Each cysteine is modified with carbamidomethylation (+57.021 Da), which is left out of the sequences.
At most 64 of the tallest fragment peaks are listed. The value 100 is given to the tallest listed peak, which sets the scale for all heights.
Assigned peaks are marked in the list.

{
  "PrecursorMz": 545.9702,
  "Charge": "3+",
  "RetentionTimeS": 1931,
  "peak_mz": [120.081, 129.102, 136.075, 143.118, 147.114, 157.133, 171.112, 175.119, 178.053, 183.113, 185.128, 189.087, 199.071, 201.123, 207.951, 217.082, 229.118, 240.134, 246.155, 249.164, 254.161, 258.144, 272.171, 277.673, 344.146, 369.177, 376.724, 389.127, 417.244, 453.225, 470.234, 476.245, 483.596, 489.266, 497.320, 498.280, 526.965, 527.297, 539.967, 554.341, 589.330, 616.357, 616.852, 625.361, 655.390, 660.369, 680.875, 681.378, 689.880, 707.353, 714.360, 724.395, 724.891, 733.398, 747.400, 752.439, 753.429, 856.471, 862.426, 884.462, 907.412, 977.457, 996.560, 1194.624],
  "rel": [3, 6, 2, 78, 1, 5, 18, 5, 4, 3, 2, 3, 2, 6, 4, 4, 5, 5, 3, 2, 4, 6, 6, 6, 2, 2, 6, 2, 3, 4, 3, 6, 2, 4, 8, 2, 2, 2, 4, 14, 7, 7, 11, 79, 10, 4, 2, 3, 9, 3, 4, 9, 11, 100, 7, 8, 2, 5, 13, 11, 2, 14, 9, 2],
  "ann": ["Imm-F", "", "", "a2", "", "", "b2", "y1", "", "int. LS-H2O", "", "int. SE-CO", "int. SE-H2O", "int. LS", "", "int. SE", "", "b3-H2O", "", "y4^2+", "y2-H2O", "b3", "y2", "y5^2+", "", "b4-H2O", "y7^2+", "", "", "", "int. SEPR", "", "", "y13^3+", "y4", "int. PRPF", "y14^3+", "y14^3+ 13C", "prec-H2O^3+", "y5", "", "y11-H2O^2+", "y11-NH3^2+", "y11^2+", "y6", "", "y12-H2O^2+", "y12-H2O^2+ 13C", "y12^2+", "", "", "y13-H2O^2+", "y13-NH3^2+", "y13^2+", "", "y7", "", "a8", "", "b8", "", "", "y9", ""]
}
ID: GLSEPRPFPTGPKPR - 0.99
Modified residues: none; Monoisotopic mass: 1634.8893 Da; Precursor mass error: -0.3 ppm; Matched intensity: 81%; Bond coverage: 11 of 14; From protein: Glycine amidinotransferase (RAM_32010, A0A9R0P264); Measured neutral mass: 1634.889 Da; Order not fixed by the main ion series: P5-R6, P7-F8, P12-K13
Probable second peptide in the scan: IDDSALTEAR (2+, m/z 545.77): 229.118 is b2 | 246.155 is y2 | 344.146 is b3 | 476.245 is y4 | 589.330 is y5 | 660.369 is y6 | 747.400 is y7 | 862.426 is y8 | 977.457 is y9

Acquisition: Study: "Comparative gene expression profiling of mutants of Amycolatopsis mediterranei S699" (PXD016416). Source species: Amycolatopsis mediterranei S699. Conditions of this sample: material: cells. Protease: trypsin. The mass spectrometer used for acquisition was Q Exactive.